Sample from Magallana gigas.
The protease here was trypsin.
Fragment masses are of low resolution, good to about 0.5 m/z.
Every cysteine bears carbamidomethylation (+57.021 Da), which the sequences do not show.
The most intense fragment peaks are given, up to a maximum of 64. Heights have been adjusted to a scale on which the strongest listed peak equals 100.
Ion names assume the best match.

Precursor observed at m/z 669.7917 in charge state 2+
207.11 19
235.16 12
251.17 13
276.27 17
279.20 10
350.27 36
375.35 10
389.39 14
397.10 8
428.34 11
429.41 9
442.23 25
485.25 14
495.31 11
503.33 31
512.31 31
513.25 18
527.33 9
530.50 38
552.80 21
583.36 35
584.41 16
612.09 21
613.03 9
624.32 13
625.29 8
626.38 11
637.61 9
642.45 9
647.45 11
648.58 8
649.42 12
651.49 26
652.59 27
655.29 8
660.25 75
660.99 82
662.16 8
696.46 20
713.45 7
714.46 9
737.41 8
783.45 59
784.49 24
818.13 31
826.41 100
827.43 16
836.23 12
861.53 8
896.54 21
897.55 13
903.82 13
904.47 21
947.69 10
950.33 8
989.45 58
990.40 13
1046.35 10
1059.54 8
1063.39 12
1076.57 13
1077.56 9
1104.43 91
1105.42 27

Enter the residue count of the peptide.
It contains 10 residues.

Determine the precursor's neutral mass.
The neutral mass is 1337.569 Da, from (m/z − 1.00728) × 2.

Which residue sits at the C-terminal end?
R (arginine).

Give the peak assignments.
[(207.11, "a2"), (235.16, "b2"), (276.27, "y2"), (350.27, "b3"), (389.39, "y3"), (485.25, "a4"), (495.31, "b4-H2O or y7++"), (503.33, "y4"), (513.25, "b4"), (552.80, "y8++"), (626.38, "y9++"), (655.29, "b5-H2O"), (660.99, "parent-H2O++"), (826.41, "y6"), (827.43, "y6 isotope"), (836.23, "b6"), (950.33, "b7"), (989.45, "y7"), (990.40, "y7 isotope"), (1046.35, "b8-NH3"), (1063.39, "b8"), (1104.43, "y8"), (1105.42, "y8 isotope")]

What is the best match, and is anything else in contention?
SFDYCYNLTR
Est. probability: 99%
Next best: -

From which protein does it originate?
NADH dehydrogenase (Ubiquinone) complex I, assembly factor 6 (A0A8W8KC76), residues 50 to 59.

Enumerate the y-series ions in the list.
y2, y3, y4, y6, y7, y8 and y9.